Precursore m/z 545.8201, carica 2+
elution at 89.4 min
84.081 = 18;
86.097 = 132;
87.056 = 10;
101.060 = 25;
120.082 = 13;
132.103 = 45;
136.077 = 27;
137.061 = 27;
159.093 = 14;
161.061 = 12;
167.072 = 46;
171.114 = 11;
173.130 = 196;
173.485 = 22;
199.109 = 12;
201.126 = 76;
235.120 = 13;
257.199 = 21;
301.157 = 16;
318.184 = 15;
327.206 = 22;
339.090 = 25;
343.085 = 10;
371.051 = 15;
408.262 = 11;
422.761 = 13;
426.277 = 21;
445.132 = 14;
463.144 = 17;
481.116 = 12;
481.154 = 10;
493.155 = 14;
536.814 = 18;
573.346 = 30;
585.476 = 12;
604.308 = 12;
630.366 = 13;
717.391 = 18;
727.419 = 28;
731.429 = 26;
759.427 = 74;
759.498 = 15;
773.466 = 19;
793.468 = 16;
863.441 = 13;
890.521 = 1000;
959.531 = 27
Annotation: 132.103 y1+ +I | 318.184 y2+ +W | 793.468 y6+ | 890.521 y7+ +P | 201.126 b2+ +SL | 773.466 b7+ | 173.130 a2+ | 536.814 p-H2O++ | 171.114 int. PT-CO | 199.109 int. PT | 327.206 int. PTK | 426.277 int. PTKV | 573.346 int. PTKVF | 759.427 int. PTKVFW | 84.081 K-NH3 immonium | 86.097 L/I immonium | 120.082 F immonium | 159.093 W immonium
ID: SLPTKVFWI (0.95)
Mods: none
Molecular formula: C55H83N11O12
Error: +3.1 ppm
Protein: MBT domain-containing protein 1 (MBTD1, Q05BQ5)
Location: 186-194
Precursor neutral mass: 1089.626 Da
Order not shown by the fragments: S1-L2, T4-F7

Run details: Species sampled: Homo sapiens. Experimental condition: run type: fraction series; strain: SK-N-MC expressing HLA-A*02:01; material: cells; health: Ewing sarcoma; treatment: untreated; extract: HLA class I peptides (bb7.2 immunoprecipitation); fraction: 10. Enzyme field: none; sample not digested. Measurements were performed with Orbitrap Fusion as the instrument.